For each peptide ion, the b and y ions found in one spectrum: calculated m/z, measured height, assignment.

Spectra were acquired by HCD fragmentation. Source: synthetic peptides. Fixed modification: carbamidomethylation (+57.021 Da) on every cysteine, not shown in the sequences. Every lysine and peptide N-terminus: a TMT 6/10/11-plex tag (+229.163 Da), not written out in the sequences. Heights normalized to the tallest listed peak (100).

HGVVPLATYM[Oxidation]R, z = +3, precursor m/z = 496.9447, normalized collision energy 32
<peaks>
175.119=5 y1
184.118=1 b1²⁺
212.629=6 b2²⁺
262.163=17 b3²⁺
311.697=13 b4²⁺
322.154=2 y2
360.224=8 b5²⁺
367.229=7 b1
416.766=1 b6²⁺
424.251=31 b2
434.223=25 y7²⁺
483.758=1 y8²⁺
485.218=6 y3
523.319=100 b3
586.265=15 y4
622.387=73 b4
657.302=41 y5
770.387=17 y6
832.524=1 b6
867.439=30 y7
</peaks>

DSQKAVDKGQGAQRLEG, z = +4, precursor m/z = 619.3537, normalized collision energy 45
<peaks>
205.082=5 y2
318.166=3 y3
345.197=100 b1
432.229=23 b2
459.276=39 b4²⁺
474.267=11 y4
494.795=39 b5²⁺
520.650=8 b8³⁺
539.657=10 b9³⁺
544.329=14 b6²⁺
560.288=25 b3
582.344=17 b10³⁺
601.351=34 b11³⁺
601.843=54 b7²⁺
625.030=12 b12³⁺
636.865=36 y10²⁺
667.716=12 b13³⁺
694.378=6 y11²⁺
710.739=4 y16³⁺
730.384=22 y7
743.912=4 y12²⁺
779.431=5 y13²⁺
800.458=4 b16³⁺
901.522=2 b11²⁺
915.464=24 y9
1202.678=3 b7
1272.722=5 y10
1387.749=6 y11
1486.818=2 y12
</peaks>

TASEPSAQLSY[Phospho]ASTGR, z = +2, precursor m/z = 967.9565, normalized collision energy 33
<peaks>
175.119=12 y1
232.140=11 y2
331.218=30 b1
333.188=8 y3
402.255=30 b2
420.220=9 y4
489.287=23 b3
491.257=9 y5
618.330=100 b4
659.295=5 y12²⁺
715.382=4 b5
734.287=5 y6
802.414=8 b6
821.319=11 y7
873.452=12 b7
934.403=12 y8
1001.510=18 b8
1062.462=3 y9
1114.594=12 b9
1133.499=9 y10
1201.626=5 b10
1220.531=6 y11
1317.583=61 y12
1444.656=2 b11
1446.626=3 y13
1515.693=5 b12
1533.658=13 y14
1602.725=2 b13
1604.695=10 y15
</peaks>

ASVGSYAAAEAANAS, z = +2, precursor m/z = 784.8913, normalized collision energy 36
<peaks>
177.087=4 y2
291.130=6 y3
301.207=15 b1
388.239=13 b2
487.308=23 b3
544.329=15 b4
631.361=53 b5
794.425=79 b6
865.462=100 b7
936.499=87 b8
1007.536=38 b9
1136.578=34 b10
1207.616=13 b11
1278.653=4 b12
</peaks>

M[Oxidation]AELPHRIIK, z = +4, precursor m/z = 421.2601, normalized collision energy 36
<peaks>
299.206=2 y5³⁺
331.557=10 y6³⁺
376.276=12 y1
377.206=16 b1
379.776=8 y4²⁺
448.243=25 b2
448.306=32 y5²⁺
489.360=7 y2
496.832=100 y6²⁺
553.374=8 y7²⁺
577.285=26 b3
602.444=9 y3
617.895=1 y8²⁺
690.369=2 b4
758.545=1 y4
</peaks>